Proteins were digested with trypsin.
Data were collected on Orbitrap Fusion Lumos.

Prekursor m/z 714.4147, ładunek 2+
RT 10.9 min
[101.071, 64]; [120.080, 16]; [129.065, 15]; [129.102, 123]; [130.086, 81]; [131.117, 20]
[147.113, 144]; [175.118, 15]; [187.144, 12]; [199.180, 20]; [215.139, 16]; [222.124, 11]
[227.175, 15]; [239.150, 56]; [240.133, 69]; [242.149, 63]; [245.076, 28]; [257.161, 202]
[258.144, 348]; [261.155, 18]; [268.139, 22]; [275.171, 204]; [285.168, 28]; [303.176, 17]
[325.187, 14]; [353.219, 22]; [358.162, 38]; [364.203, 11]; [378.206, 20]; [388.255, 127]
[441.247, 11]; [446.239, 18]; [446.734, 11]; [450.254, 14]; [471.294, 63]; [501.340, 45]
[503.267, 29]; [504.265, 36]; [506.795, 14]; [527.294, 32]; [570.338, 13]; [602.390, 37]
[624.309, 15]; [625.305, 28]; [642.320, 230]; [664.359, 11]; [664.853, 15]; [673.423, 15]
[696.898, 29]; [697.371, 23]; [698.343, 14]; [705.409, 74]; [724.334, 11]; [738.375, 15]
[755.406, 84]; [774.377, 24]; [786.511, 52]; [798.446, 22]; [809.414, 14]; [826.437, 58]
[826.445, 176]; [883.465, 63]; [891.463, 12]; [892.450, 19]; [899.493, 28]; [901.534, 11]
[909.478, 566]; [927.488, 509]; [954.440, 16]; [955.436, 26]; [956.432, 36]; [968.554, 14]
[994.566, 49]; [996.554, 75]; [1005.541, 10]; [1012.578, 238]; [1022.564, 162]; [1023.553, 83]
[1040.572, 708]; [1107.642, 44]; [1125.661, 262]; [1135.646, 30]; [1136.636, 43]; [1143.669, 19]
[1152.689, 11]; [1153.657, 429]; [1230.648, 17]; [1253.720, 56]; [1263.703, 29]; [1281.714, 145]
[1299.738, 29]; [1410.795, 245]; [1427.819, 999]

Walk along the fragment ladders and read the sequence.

The neutral mass calculated from the precursor m/z 714.4147 and charge 2+ is 1426.815 Da.

y ions: C-terminus first, starting mass water plus a proton (19.018):
y1 147.113: +128.095 = K
y2 275.171: +128.058 = Q
y3 388.255: +113.084 = L/I
y4 501.340: +113.085 = L/I
y5 602.390: +101.050 = T
y6 673.423: +71.033 = A
y7 786.511: +113.088 = L/I
y8 901.534: +115.023 = D
y10 1143.669: +242.135 = a gap that fits E + L/I, or K + N (order open)
What remains between the final y ion and the whole peptide (MH+)? 284.15 = a gap that fits Q + R (order open)

The b ladder begins at 1.007 (a proton) and is read from the N-terminus:
b2 285.168: +284.161 = a gap that fits Q + R (order open)
b4 527.294: +242.126 = a gap that fits E + L/I, or K + N (order open)
b5 642.320: +115.026 = D
b6 755.406: +113.086 = L/I
b7 826.445: +71.039 = A
b8 927.488: +101.043 = T
b9 1040.572: +113.084 = L/I
b10 1153.657: +113.085 = L/I
b11 1281.714: +128.057 = Q
What remains between the final b ion and the whole peptide (MH+, less water)? 128.10 = K

These singly charged ions give only part of the sequence: [gap 284.161][gap 242.126]DLATLLQK. Each L may be isoleucine.

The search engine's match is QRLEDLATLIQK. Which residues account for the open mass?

Gap 284.161 -> QR (284.160)
Gap 242.126 -> LE (242.127)
The whole peptide comes to 1426.814 Da, against 1426.815 measured.

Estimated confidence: very high
Peak assignments:
m/z 1427.819: parent
m/z 1040.572: b9
m/z 909.478: b8-H2O
m/z 927.488: b8
m/z 1153.657: b10
m/z 258.144: y2-NH3
m/z 1125.661: y10-H2O
m/z 1012.578: a9
m/z 642.320: b5
m/z 275.171: y2
m/z 257.161: y2-H2O
m/z 826.445: b7
m/z 1022.564: b9-H2O
m/z 1281.714: b11
m/z 147.113: y1
m/z 388.255: y3
m/z 129.102: y1-H2O
m/z 755.406: b6
m/z 1023.553: b9-NH3
m/z 130.086: y1-NH3
m/z 705.409: parent-H2O^2+
m/z 101.071: a1
m/z 242.149: int. IQ
m/z 1253.720: a11
m/z 786.511: y7
m/z 501.340: y4
m/z 1136.636: b10-NH3
m/z 358.162: int. LED
m/z 602.390: y5
m/z 527.294: b4
m/z 1135.646: b10-H2O
m/z 1263.703: b11-H2O
m/z 899.493: a8
m/z 285.168: b2
m/z 245.076: int. ED
m/z 268.139: b2-NH3
m/z 798.446: a7
m/z 199.180: int. LI-CO
m/z 378.206: b6^2+
m/z 1143.669: y10
m/z 215.139: int. TL
m/z 738.375: b6-NH3
m/z 227.175: int. LI
m/z 624.309: b5-H2O
m/z 673.423: y6
m/z 809.414: b7-NH3
m/z 187.144: int. TL-CO
m/z 901.534: y8